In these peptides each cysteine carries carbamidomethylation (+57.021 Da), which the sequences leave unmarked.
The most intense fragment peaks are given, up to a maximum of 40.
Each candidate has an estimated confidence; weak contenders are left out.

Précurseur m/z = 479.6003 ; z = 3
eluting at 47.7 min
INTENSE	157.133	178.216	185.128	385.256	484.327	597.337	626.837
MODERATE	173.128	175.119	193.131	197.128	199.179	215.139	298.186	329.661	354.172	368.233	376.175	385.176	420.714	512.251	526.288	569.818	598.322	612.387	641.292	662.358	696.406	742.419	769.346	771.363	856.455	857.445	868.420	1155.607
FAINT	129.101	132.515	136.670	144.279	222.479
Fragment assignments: y1 +R (175.119); y3 +PI (385.256); y3 2+ (193.131); y4 +V (484.327); y5 +Q (612.387); y7 +DE (856.455); y9 +GK[GG] (1155.607); y10 2+ +P (626.837); y11 2+ +A (662.358); b2 +LA (185.128); y3-NH3 (368.233); y5-NH3 2+ (298.186); a2 (157.133); int(VP) (197.128); int(PGK[GG]D) (512.251); int(PGK[GG]DE) (641.292); int(PGK[GG]DEQ) (769.346)
Ranked matches:
- LAPGK[GG]DEQVPIR	very strong
Calculated monoisotopic mass: 1435.7783 Da
Explained intensity: 62%
Protein: Solute carrier family 52, riboflavin transporter, member 2 (SLC52A2, Q9HAB3)
Location: 71-82
Organism: Homo sapiens
Precursor neutral mass: 1435.779 Da

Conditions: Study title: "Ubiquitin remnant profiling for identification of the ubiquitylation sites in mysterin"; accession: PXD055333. Sample: Homo sapiens. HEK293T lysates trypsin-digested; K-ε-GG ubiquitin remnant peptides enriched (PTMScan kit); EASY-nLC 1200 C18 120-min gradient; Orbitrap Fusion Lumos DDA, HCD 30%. The sample: strain: HEK293T; material: cells; extract: K-ε-GG ubiquitin remnant peptide enrichment. Digestion of the proteins employed trypsin. How were the spectra acquired? On Orbitrap Fusion Lumos, using HCD.